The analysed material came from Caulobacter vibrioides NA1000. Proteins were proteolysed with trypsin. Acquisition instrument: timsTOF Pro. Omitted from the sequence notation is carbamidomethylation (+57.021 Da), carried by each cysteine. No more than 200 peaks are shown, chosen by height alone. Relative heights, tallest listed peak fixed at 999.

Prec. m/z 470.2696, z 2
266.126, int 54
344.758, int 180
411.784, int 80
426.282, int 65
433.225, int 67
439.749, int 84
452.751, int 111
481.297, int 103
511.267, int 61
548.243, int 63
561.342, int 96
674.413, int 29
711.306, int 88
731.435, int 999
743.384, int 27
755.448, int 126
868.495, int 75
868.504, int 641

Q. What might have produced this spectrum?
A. AHGLVVTSR
Reliability: almost certain, 98%

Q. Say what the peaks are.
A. 731.435 [y7], 868.504 [y8], 561.342 [y5], 266.126 [b3], 674.413 [y6]

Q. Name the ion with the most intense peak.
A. The m/z 731.435 peak is y7, meaning the last 7 residues (GLVVTSR), charge 1+.

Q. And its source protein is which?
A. ADP-heptose:LPS heptosyltransferase (CCNA_03416, A0A0H3CD77), residues 154 to 162.

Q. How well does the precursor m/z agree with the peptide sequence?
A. Theory gives m/z 470.2722; the error is then -5.4 ppm.

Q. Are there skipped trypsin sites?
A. Zero.